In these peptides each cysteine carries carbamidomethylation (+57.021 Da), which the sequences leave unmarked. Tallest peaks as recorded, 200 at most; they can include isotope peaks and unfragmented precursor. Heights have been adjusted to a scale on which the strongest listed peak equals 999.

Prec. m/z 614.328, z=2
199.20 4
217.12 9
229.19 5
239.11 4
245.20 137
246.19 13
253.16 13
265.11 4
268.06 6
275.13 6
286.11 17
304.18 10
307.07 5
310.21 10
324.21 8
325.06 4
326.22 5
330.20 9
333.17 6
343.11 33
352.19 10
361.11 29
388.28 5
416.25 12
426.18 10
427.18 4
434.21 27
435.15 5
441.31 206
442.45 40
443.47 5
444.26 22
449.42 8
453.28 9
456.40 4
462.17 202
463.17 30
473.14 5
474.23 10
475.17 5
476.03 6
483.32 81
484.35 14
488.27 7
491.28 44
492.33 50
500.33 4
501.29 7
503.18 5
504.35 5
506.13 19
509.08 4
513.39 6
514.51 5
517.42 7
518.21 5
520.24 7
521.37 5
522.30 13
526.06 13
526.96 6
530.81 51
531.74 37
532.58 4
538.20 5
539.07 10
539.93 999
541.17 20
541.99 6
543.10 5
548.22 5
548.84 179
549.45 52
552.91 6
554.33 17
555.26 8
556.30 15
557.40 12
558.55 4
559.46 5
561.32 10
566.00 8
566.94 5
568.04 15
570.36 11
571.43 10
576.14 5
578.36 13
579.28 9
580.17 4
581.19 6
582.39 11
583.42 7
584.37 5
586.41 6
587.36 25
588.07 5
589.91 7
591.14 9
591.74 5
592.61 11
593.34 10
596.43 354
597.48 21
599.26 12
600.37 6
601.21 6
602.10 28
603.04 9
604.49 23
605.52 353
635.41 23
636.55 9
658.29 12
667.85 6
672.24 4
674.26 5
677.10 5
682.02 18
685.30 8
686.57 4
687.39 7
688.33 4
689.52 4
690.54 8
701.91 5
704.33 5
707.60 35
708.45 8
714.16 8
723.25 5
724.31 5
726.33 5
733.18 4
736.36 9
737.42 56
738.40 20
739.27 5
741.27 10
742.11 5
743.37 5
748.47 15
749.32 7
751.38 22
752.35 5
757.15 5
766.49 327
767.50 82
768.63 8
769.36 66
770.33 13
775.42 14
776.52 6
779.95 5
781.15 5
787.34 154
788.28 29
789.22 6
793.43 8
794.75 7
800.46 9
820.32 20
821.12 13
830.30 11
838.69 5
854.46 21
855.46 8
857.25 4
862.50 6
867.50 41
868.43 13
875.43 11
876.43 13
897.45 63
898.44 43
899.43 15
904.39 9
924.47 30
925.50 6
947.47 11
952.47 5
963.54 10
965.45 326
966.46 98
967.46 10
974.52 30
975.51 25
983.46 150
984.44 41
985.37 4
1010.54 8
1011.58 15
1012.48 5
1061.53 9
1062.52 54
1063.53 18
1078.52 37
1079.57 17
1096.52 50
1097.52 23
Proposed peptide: (+42.01)-SSSGTPDLPVLL, 0.99
Modifications: acetylation on the N-terminus
Calculated mass: 1226.6394 Da
Intensity explained: 42%
Cleavages seen: 6 of 11
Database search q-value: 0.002
Protein match: Aldehyde dehydrogenase 1A1 (ALDH1A1, P00352)
Organism: Homo sapiens
Neutral mass: 1226.641 Da
Fragment matches:
245.20,y2+
441.31,y4+
766.49,y7+
867.50,y8+
924.47,y9+
361.11,b4+
462.17,b5+
787.34,b8+
983.46,b10+
1096.52,b11+
343.11,b4-H2O+
444.26,b5-H2O+
769.36,b8-H2O+
965.45,b10-H2O+
1078.52,b11-H2O+
434.21,a5+
605.52,precursor-H2O++
442.45,y4+ isotope
463.17,b5+ isotope
767.50,y7+ isotope
770.33,b8-H2O+ isotope
788.28,b8+ isotope
868.43,y8+ isotope
925.50,y9+ isotope
966.46,b10-H2O+ isotope
984.44,b10+ isotope
1079.57,b11-H2O+ isotope
1097.52,b11+ isotope

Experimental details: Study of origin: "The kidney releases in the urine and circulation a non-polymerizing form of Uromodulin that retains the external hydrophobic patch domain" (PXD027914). Organism of origin: Homo sapiens. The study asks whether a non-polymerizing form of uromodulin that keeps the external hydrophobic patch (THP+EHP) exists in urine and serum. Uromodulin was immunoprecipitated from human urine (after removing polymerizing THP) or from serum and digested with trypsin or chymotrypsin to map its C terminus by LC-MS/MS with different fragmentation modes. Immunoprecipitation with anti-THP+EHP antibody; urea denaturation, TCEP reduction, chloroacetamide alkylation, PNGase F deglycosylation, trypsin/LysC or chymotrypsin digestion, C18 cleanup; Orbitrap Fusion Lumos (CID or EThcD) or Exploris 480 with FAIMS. Experimental condition: method: Orbitrap Fusion Lumos, chymotrypsin digest, CID. Digestion: chymotrypsin. Fragmented using CID. Expect fragment mass errors of up to 0.5 m/z.